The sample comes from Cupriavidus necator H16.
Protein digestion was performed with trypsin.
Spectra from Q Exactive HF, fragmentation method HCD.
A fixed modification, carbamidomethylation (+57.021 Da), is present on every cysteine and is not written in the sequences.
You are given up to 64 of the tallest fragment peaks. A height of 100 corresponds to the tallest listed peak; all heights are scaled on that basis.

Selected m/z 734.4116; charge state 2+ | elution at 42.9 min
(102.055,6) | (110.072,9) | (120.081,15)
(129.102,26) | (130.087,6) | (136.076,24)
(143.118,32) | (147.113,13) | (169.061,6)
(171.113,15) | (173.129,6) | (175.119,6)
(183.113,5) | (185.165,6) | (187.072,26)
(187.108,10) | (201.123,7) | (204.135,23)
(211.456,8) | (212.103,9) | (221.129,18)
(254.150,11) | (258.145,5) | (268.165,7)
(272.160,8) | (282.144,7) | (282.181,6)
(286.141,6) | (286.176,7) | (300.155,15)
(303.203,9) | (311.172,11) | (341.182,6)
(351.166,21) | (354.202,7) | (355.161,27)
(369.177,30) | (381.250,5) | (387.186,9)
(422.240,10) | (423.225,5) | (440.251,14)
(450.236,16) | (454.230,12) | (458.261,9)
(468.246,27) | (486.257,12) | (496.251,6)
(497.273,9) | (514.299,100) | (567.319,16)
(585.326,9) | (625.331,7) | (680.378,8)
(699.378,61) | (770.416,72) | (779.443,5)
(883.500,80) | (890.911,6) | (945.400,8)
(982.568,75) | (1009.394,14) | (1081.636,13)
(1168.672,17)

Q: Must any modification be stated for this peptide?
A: The answer is no.

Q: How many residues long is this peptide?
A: 15 residues in total.

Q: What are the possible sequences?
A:
#1 EGLSVVLAGQPNVGK, probability 99%

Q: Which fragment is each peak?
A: y1 at 147.11, y2 at 204.14, y3 at 303.20, y5 at 514.30, y7 at 699.38, y8 at 770.42, y9 at 883.50, y10 at 982.57, y11 at 1081.64, y12 at 1168.67, b2 at 187.07, b3 at 300.16, b4 at 387.19, b5 at 486.26, b6 at 585.33, y1-H2O at 129.10, y1-NH3 at 130.09, y2-NH3 at 187.11, y3-NH3 at 286.18, y5-NH3 at 497.27, y6-NH3 at 625.33, b2-H2O at 169.06, b3-H2O at 282.14, b4-H2O at 369.18, b5-H2O at 468.25, b6-H2O at 567.32, a1 at 102.06, a3 at 272.16, a5 at 458.26, GL-CO internal at 143.12, GL internal at 171.11, LS-CO internal at 173.13, LS-H2O internal at 183.11, LS internal at 201.12, PN internal at 212.10, GLS internal at 258.15, PNV internal at 311.17

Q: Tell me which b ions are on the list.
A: b2, b3, b4, b5 and b6.

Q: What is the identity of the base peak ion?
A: The ion y5 gives the peak at m/z 514.299; it corresponds to the last 5 residues (PNVGK), charge 1+.